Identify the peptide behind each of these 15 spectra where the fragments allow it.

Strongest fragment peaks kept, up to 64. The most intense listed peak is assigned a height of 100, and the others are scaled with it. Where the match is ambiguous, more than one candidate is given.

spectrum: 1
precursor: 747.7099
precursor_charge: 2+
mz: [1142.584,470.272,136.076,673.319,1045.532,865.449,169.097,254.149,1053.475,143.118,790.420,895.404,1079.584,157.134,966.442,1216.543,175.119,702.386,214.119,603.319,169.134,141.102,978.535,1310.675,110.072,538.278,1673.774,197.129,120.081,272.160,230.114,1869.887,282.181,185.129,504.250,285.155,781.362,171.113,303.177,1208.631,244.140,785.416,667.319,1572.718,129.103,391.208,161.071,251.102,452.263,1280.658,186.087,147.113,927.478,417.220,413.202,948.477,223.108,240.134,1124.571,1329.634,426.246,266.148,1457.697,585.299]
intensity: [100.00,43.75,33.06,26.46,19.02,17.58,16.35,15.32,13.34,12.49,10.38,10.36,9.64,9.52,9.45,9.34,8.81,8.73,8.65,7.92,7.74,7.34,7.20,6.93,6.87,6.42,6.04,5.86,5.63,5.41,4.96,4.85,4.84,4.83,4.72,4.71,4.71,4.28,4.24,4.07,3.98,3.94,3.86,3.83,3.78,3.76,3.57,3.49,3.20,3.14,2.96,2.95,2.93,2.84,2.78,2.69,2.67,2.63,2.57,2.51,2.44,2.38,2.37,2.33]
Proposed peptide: not identified

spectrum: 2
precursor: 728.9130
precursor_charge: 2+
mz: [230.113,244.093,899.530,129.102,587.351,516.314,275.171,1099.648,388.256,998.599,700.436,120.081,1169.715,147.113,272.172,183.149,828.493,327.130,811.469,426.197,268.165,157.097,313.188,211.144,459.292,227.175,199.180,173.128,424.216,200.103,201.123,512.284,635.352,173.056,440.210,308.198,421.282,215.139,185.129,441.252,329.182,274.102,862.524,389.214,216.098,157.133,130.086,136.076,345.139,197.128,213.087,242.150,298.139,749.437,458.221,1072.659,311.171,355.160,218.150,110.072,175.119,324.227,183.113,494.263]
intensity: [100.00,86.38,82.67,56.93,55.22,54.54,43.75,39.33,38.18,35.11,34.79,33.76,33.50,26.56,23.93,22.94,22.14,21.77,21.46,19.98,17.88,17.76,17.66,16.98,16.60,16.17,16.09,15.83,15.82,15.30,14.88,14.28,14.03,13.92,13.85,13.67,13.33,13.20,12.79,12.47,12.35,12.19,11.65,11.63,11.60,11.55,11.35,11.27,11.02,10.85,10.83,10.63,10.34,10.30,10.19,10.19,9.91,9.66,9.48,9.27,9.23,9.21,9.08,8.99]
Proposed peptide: unknown

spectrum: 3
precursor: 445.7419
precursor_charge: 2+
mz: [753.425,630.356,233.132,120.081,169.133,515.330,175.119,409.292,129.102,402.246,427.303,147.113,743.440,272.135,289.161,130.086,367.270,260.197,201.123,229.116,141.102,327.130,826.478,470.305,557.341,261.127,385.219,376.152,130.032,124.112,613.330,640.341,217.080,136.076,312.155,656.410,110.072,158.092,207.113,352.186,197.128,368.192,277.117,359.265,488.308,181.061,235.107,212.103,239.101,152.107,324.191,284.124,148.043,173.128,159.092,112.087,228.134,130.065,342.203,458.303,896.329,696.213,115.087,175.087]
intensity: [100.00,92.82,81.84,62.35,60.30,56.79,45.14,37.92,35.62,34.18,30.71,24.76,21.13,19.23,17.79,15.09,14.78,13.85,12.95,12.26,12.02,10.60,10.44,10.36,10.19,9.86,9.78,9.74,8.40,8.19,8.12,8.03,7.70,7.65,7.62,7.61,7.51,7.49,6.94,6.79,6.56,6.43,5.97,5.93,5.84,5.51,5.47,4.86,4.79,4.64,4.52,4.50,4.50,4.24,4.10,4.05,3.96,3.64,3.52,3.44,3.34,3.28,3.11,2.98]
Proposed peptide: M[Oxidation]IDILNR (confident)
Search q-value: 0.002
Order taken from the database: none
Peak assignments: 175.119 y1, 289.161 y2, 402.246 y3, 515.330 y4, 630.356 y5, 743.440 y6, 261.127 b2, 376.152 b3, 158.092 y1-NH3, 272.135 y2-NH3, 385.219 y3-NH3, 613.330 y5-NH3, 197.128 b2-CH4SO, 312.155 b3-CH4SO, 233.132 a2, 342.203 internal IDI, 112.087 imm R-NH3

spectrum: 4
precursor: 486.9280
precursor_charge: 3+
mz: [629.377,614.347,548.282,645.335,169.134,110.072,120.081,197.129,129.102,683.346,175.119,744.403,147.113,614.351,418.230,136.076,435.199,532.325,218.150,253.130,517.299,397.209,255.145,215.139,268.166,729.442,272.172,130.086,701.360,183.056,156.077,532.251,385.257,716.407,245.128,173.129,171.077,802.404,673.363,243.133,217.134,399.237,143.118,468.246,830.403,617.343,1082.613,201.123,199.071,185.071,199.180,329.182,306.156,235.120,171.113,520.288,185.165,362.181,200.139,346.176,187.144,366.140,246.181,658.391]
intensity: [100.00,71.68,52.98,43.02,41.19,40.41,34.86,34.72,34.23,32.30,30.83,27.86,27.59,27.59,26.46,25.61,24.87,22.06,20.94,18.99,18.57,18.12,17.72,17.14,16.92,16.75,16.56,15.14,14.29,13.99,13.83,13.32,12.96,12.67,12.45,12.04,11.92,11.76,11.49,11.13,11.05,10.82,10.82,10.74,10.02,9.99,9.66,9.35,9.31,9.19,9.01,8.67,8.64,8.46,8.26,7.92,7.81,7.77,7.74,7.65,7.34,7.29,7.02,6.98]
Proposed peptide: RIETNSEPFLPR (confident)
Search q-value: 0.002
Order taken from the database: R1-E3, T4-S6
Peak assignments: 175.119 y1, 272.172 y2, 385.257 y3, 532.325 y4, 629.377 y5, 399.237 b3, 701.360 b6, 830.403 b7, 255.145 y2-NH3, 683.346 b6-H2O, 673.363 a6, 802.404 a7, 120.081 imm F

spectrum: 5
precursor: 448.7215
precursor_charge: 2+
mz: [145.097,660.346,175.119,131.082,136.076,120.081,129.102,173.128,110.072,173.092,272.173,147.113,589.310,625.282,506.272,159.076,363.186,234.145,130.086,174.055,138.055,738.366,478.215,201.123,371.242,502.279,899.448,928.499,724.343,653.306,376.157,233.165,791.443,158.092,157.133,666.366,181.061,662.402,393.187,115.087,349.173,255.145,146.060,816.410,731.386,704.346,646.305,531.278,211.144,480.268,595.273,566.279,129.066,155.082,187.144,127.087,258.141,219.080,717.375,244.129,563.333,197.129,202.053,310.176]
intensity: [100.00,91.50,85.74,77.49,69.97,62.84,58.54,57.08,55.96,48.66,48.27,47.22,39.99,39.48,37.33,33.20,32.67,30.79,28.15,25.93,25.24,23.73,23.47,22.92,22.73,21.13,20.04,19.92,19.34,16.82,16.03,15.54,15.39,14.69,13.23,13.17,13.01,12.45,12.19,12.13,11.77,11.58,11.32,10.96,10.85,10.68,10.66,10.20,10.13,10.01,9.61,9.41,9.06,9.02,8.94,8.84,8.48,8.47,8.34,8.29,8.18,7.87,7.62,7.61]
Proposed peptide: SALFDSEK (fairly confident)
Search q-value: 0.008
Order taken from the database: S1-A2, S6-E7
Peak assignments: 147.113 y1, 363.186 y3, 478.215 y4, 625.282 y5, 738.366 y6, 159.076 b2, 129.102 y1-H2O, 130.086 y1-NH3, 131.082 a2, 120.081 imm F

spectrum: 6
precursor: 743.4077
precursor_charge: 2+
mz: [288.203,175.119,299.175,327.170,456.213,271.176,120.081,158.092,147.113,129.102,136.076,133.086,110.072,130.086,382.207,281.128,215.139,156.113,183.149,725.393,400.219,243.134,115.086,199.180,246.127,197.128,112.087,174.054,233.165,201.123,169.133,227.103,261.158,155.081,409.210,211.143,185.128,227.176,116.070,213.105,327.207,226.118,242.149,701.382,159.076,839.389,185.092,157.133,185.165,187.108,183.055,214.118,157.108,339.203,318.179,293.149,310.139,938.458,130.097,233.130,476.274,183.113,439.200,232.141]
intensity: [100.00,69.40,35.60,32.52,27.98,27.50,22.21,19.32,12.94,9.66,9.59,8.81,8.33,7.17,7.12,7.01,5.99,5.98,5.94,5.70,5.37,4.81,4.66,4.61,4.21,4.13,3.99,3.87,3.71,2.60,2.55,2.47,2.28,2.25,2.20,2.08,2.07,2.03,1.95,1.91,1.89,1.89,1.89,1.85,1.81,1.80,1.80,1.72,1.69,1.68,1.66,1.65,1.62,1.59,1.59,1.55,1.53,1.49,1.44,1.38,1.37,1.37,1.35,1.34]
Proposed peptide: unassigned

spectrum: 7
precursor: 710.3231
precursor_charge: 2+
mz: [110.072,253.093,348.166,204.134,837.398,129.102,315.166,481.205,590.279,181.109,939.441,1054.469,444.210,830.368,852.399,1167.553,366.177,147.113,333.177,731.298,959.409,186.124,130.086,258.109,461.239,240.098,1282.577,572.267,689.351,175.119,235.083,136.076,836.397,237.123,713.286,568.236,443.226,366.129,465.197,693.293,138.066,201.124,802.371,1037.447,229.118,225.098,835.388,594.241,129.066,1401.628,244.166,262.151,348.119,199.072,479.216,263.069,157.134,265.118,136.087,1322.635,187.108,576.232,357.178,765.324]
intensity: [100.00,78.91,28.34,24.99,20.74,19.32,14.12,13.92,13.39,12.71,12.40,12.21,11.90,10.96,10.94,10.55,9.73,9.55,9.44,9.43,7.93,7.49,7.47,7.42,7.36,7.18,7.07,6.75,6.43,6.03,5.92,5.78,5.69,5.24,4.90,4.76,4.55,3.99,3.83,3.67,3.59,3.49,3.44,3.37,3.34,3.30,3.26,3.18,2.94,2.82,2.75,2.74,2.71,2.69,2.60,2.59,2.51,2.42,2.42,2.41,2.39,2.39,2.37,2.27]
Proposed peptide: none found

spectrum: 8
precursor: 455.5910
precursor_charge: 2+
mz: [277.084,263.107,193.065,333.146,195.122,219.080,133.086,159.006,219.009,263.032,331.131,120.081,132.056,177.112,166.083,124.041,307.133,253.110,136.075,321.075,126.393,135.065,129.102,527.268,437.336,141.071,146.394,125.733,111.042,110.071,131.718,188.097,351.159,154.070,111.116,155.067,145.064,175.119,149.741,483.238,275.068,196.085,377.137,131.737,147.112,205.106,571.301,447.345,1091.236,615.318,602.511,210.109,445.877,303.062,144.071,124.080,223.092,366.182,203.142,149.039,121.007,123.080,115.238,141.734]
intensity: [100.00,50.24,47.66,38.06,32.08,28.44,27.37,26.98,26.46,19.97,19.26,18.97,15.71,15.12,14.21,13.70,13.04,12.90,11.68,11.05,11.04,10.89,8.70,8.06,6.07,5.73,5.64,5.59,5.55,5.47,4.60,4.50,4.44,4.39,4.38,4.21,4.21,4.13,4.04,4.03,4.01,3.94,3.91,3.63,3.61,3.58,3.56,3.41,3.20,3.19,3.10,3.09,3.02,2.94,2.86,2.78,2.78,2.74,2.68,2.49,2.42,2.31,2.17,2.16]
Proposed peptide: no confident match

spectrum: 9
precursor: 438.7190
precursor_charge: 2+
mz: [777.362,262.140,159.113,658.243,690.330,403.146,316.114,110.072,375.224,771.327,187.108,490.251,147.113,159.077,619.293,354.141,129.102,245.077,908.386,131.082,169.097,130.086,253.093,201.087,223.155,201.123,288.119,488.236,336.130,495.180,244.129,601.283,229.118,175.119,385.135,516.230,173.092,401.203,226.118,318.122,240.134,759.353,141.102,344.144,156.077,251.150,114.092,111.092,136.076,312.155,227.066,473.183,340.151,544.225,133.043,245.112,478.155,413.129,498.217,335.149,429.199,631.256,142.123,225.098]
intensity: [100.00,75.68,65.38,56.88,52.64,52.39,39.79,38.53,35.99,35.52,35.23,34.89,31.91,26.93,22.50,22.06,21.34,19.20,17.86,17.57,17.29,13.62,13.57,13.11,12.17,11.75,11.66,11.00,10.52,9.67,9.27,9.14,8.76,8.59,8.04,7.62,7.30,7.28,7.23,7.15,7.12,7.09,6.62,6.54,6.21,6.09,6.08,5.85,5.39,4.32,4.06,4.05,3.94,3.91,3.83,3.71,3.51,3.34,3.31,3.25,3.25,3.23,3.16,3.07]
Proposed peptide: VSAEDIDK (confident)
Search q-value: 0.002
Order taken from the database: none
Peak assignments: 147.113 y1, 262.140 y2, 375.224 y3, 490.251 y4, 619.293 y5, 690.330 y6, 777.362 y7, 187.108 b2, 129.102 y1-H2O, 130.086 y1-NH3, 244.129 y2-H2O, 245.112 y2-NH3, 601.283 y5-H2O, 759.353 y7-H2O, 169.097 b2-H2O, 240.134 b3-H2O, 159.113 a2, 131.082 internal SA-CO, 159.077 internal SA, 173.092 internal AE-CO, 201.087 internal AE, 201.123 internal DI-CO, 227.066 internal ED-H2O, 229.118 internal DI, 245.077 internal ED, 288.119 internal SAE, 316.114 internal AED, 344.144 internal DID, 403.146 internal SAED, 429.199 internal AEDI

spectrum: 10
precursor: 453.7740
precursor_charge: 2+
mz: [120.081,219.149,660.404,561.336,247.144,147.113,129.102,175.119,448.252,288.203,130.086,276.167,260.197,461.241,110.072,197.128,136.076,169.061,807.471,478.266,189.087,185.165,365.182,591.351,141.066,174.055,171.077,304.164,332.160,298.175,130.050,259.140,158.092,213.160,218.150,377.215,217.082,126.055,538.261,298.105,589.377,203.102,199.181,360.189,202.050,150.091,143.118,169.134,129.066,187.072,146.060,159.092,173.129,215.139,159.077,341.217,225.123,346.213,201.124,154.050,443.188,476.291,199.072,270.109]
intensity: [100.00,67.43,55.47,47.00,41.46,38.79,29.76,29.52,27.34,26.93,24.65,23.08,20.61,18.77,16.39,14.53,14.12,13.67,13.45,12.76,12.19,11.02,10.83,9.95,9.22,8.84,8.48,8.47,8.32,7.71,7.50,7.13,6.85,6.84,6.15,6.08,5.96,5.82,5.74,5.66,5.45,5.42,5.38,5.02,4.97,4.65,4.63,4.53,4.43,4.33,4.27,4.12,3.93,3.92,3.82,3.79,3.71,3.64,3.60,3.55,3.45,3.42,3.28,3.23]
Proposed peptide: VFVLATTR (confident)
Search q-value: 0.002
Order taken from the database: none
Peak assignments: 175.119 y1, 276.167 y2, 377.215 y3, 448.252 y4, 561.336 y5, 660.404 y6, 807.471 y7, 247.144 b2, 346.213 b3, 158.092 y1-NH3, 259.140 y2-NH3, 360.189 y3-NH3, 219.149 a2, 185.165 internal VL-CO, 203.102 internal TT, 213.160 internal VL, 120.081 imm F

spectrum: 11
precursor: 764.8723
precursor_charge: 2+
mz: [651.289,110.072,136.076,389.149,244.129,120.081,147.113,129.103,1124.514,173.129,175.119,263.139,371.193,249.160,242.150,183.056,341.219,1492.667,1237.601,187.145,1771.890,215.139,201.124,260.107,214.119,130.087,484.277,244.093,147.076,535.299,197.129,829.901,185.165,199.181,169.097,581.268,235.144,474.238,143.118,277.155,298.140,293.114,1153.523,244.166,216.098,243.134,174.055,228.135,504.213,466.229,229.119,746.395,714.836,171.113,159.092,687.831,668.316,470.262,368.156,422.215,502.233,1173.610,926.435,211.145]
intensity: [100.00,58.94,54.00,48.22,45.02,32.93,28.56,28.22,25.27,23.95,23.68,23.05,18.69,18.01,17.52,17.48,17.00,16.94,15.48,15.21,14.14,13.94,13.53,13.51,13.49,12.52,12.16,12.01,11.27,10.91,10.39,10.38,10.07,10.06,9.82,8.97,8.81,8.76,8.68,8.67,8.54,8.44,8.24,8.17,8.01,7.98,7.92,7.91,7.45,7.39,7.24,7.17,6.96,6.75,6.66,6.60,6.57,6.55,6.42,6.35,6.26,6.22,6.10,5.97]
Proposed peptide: unknown

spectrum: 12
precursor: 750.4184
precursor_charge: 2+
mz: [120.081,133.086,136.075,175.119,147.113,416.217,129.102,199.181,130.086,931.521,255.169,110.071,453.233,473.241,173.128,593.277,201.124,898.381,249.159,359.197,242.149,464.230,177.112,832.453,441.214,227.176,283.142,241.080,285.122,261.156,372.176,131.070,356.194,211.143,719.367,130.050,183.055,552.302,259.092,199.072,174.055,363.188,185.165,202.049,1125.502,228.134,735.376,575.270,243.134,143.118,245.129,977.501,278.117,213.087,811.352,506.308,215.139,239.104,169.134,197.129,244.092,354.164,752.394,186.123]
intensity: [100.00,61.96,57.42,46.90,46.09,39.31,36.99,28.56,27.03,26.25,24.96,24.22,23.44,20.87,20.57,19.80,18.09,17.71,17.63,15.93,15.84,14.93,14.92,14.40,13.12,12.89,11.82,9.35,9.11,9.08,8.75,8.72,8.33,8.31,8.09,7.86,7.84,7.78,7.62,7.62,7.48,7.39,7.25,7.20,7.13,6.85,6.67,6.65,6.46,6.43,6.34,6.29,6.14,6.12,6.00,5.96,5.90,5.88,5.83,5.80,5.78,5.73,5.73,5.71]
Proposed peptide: no confident match

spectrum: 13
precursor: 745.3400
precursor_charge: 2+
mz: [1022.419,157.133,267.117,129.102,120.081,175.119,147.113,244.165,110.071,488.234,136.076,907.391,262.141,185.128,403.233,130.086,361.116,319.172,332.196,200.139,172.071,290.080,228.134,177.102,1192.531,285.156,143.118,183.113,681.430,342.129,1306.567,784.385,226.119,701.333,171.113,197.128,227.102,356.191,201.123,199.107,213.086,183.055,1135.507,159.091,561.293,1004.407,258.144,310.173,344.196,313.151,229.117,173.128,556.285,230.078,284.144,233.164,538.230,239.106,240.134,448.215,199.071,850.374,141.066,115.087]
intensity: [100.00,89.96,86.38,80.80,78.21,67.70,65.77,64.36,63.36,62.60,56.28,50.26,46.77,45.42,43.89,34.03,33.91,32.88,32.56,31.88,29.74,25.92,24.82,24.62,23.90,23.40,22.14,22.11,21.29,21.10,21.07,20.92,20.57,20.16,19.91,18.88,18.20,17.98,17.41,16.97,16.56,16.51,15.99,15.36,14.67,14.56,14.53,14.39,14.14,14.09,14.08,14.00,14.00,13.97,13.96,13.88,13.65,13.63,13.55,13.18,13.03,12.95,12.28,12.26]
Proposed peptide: not identified

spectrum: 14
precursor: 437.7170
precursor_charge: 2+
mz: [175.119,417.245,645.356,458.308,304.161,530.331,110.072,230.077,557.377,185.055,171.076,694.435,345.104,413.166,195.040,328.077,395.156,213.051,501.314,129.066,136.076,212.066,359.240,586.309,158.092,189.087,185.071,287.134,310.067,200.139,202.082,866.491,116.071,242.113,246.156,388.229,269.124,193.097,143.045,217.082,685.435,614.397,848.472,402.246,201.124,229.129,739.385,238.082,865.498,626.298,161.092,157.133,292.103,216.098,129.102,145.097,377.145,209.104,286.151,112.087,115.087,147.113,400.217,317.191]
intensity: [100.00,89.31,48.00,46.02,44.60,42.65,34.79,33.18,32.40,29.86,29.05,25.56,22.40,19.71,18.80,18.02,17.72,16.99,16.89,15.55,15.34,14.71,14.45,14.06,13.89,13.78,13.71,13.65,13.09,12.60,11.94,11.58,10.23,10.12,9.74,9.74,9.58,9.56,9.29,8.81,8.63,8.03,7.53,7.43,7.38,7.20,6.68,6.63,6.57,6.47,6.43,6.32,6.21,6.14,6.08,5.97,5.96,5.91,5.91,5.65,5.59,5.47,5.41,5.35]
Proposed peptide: DNDLIER (fairly confident)
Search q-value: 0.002
Order taken from the database: D1-N2
Peak assignments: 175.119 y1, 304.161 y2, 417.245 y3, 530.331 y4, 645.356 y5, 230.077 b2, 345.104 b3, 158.092 y1-NH3, 286.151 y2-H2O, 287.134 y2-NH3, 400.217 y3-NH3, 212.066 b2-H2O, 213.051 b2-NH3, 328.077 b3-NH3, 202.082 a2, 112.087 imm R-NH3

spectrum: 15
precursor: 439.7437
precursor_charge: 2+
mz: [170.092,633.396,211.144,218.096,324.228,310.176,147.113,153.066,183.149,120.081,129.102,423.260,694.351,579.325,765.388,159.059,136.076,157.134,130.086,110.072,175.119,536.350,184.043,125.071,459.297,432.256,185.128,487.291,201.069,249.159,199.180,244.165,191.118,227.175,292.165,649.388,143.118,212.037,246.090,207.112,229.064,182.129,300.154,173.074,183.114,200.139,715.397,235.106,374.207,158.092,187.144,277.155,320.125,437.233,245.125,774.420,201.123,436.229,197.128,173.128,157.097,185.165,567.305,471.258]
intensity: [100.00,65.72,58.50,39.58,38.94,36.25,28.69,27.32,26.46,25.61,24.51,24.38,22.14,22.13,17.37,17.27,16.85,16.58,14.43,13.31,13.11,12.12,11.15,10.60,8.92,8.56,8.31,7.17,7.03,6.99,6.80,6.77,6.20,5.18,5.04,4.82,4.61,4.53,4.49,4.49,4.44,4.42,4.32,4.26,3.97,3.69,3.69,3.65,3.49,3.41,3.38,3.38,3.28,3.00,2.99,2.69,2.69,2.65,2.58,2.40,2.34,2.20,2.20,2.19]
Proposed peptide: NMPLLYK (tentative); else NMPLIYK (tentative)
Peak assignments, taking the likeliest candidate: 147.113 y1, 310.176 y2, 423.260 y3, 536.350 y4, 633.396 y5, 246.090 b2, 129.102 y1-H2O, 130.086 y1-NH3, 292.165 y2-H2O, 374.207 y6-NH3^2, 229.064 b2-NH3, 218.096 a2, 324.228 internal PLL, 487.291 internal PLLY, 136.076 imm Y

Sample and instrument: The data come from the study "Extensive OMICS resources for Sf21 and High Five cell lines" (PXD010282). Species listed for the study: Spodoptera frugiperda and Trichoplusia ni. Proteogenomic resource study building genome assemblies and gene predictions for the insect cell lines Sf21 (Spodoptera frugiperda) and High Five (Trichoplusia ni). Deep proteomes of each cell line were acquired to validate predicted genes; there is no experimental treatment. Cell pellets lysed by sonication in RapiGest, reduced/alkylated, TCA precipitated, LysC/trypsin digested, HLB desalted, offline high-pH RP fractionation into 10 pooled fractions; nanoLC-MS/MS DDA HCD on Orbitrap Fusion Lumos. The protein sample was treated with trypsin for digestion. Charge deconvolution was applied to those fragments whose charge was readable.